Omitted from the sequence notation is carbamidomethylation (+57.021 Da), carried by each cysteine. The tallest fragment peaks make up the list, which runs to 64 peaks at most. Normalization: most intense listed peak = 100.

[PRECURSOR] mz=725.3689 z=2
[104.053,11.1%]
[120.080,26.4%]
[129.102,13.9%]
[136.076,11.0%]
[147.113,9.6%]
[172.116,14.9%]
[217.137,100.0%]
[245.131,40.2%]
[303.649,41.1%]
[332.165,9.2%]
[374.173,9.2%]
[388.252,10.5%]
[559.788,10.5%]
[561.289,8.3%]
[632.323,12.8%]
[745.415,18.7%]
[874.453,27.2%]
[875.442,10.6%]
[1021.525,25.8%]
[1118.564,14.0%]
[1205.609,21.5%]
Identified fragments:
147.113 → y1 +K
388.252 → y3 +LQ
632.323 → y5 +ED
745.415 → y6 +L
874.453 → y7 +E
1021.525 → y8 +F
1118.564 → y9 +P
559.788 → y9(2+)
1205.609 → y10 +S
245.131 → b2 +ML
332.165 → b3 +S
129.102 → y1-H2O
217.137 → a2
374.173 → internal PFE
104.053 → M immonium
120.080 → F immonium
Leading candidate: MLSPFELEDLQK
Est. probability: 99%
Modifications: none; Elemental formula: C65H104N14O21S; Calculated monoisotopic mass: 1448.7221 Da; Share of listed intensity explained: 81%; Observed mass: 1448.723 Da

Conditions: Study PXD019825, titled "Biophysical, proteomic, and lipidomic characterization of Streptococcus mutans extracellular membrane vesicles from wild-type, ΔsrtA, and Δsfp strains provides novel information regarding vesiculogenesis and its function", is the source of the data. The sample originates from Streptococcus mutans serotype C. Conditions of this sample: material: cytoplasmic membrane; medium: Terleckyj defined medium; genotype: sfp deletion. The digest was prepared with trypsin. Recorded on Q Exactive HF.